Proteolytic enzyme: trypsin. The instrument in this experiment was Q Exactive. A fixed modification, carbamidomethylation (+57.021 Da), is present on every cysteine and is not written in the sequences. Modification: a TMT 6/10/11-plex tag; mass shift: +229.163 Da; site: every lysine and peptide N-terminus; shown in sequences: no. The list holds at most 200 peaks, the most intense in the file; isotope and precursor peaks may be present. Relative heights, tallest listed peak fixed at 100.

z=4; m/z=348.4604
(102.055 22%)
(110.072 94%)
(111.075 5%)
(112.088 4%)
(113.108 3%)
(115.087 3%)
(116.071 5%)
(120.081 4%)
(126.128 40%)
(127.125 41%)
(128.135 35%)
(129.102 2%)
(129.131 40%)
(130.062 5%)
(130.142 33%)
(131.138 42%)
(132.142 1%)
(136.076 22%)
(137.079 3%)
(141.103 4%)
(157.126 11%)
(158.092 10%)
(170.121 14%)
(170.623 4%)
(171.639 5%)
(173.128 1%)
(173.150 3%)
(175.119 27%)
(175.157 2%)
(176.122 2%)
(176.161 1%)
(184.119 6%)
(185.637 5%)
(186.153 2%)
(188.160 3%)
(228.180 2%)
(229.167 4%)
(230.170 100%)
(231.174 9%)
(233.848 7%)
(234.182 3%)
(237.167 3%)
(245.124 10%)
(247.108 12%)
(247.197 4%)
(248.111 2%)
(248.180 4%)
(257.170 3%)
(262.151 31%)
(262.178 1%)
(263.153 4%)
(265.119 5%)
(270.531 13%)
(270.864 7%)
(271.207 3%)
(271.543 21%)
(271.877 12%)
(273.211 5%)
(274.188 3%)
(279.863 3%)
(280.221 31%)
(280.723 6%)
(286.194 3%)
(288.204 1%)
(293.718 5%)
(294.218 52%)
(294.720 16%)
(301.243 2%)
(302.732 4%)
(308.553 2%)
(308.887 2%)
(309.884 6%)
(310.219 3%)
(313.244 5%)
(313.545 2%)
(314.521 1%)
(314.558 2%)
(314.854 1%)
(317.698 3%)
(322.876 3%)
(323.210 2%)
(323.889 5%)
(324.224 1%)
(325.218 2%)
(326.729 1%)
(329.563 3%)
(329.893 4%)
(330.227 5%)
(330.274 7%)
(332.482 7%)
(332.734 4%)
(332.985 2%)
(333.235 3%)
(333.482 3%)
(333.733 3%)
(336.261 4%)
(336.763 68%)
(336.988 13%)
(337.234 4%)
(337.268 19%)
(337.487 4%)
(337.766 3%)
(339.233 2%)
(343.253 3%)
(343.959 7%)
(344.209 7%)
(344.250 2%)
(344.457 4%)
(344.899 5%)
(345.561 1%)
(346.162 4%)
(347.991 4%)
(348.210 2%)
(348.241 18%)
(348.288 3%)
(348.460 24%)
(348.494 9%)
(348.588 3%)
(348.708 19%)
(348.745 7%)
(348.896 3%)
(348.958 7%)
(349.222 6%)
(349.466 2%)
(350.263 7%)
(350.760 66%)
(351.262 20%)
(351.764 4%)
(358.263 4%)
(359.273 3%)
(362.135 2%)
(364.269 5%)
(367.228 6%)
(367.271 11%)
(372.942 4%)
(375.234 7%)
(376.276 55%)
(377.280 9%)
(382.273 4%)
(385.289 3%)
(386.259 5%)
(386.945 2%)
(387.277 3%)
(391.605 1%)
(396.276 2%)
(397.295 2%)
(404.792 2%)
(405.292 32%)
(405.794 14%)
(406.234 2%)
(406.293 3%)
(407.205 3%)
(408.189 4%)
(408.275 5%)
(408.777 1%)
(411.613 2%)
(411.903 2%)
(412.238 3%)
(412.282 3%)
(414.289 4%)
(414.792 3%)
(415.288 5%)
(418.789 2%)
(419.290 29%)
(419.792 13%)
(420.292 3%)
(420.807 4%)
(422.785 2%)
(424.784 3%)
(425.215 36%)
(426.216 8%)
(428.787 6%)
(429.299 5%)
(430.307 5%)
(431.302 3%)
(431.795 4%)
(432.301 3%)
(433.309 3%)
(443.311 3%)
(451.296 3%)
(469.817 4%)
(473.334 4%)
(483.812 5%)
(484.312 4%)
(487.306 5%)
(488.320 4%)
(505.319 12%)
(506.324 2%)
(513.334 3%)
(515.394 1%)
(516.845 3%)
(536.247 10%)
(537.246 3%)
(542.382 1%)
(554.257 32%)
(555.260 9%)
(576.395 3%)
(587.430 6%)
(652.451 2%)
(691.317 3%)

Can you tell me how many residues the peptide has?
Number of residues: 7.

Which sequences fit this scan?
KLHEYSR
Certainty: 99%

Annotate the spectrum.
| m/z | ion |
|---|---|
| 230.170 | tag ion |
| 110.072 | imm(H) |
| 350.760 | b2^2 |
| 294.218 | b1^2 |
| 131.138 | reporter |
| 127.125 | reporter |
| 126.128 | reporter |
| 129.131 | reporter |
| 425.215 | y3 |
| 128.135 | reporter |
| 130.142 | reporter |
| 554.257 | y4 |
| 262.151 | y2 |
| 419.290 | b3^2 |
| 175.119 | y1 |
| 348.460 | p^4 |
| 136.076 | imm(Y) |
| 102.055 | imm(E) |
| 351.262 | b2^2+i |
| 348.708 | p^4+i |
| 294.720 | b1^2+i |
| 419.792 | b3^2+i |
| 245.124 | y2-NH3 |
| 536.247 | y4-H2O |
| 158.092 | y1-NH3 |
| 555.260 | y4+i |
| 231.174 | tag ion+i |
| 426.216 | y3+i |
| 343.959 | p-H2O^4 |
| 344.209 | p-H2O^4+i |
| 348.958 | p^4+2i |
| 587.430 | b1 |
| 483.812 | b4^2 |
| 111.075 | imm(H)+i |
| 112.088 | imm(R-NH3) |
| 344.457 | p-H2O^4+2i |
| 484.312 | b4^2+i |
| 351.764 | b2^2+2i |
| 263.153 | y2+i |
| 408.189 | y3-NH3 |
| 346.162 | y5^2 |
| 279.863 | b3^3 |
| 322.876 | b4^3 |
| 537.246 | y4-H2O+i |
| 691.317 | y5 |
| 407.205 | y3-H2O |
| 420.292 | b3^2+2i |
| 137.079 | imm(Y)+i |
| 176.122 | y1+i |
| 323.210 | b4^3+i |
| 132.142 | reporter+i |